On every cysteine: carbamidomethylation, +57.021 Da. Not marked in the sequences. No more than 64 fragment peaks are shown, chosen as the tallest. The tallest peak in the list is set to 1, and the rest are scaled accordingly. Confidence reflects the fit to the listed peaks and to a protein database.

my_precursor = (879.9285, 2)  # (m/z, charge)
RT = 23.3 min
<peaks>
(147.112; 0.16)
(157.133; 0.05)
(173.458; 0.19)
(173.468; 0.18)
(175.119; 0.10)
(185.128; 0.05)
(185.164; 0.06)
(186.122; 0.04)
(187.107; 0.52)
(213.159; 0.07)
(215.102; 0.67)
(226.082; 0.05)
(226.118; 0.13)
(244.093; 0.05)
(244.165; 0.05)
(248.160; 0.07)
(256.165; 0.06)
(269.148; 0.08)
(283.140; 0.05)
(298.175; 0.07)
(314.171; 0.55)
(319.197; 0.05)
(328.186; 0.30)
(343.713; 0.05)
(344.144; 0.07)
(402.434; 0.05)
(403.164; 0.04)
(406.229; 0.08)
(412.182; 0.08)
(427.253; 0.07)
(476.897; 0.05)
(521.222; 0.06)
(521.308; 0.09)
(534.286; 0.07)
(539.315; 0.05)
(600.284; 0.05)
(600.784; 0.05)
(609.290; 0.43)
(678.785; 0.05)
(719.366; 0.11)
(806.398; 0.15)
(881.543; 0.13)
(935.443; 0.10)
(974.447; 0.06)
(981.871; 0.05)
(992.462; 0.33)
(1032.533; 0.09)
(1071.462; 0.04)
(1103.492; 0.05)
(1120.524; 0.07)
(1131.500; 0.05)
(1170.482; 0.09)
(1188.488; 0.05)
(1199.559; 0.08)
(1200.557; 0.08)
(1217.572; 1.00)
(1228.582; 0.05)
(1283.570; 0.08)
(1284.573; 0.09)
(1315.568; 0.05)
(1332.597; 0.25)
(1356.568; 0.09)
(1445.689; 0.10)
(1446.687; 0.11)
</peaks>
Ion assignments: 147.112: y1, 185.164: int. VL-CO, 187.107: a2, 213.159: int. VL, 215.102: b2, 226.118: int. PQ, 248.160: y2, 283.140: int. PQG, 314.171: b3, 319.197: y3, 328.186: int. VLD, 406.229: y4, 412.182: int. PQGE, 427.253: b4, 534.286: y5, 600.284: y12-H2O++, 600.784: y12-H2O++ isotope, 609.290: y12++, 719.366: y7, 806.398: y8, 935.443: y9, 974.447: y10-H2O, 992.462: y10, 1103.492: y11-NH3, 1120.524: y11, 1199.559: y12-H2O, 1200.557: y12-NH3, 1217.572: y12, 1315.568: y13-NH3, 1332.597: y13, 1445.689: y14, 1446.687: y14 isotope
Shortlist:
#1 DVVLDPQGESGQQSATK - 99%
Formula: C72H119N21O30 | Calculated monoisotopic mass: 1757.8432 Da | Share of listed intensity explained: 72% | Bonds covered: 14 of 16 | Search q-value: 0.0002 | Neutral mass: 1757.842 Da | Order not shown by the fragments: D1-V2, G11-Q12

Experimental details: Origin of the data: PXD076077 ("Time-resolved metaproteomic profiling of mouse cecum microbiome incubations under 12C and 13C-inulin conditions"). Peptides were generated by digestion with trypsin. Acquisition details: instrument Orbitrap Fusion, fragmentation HCD.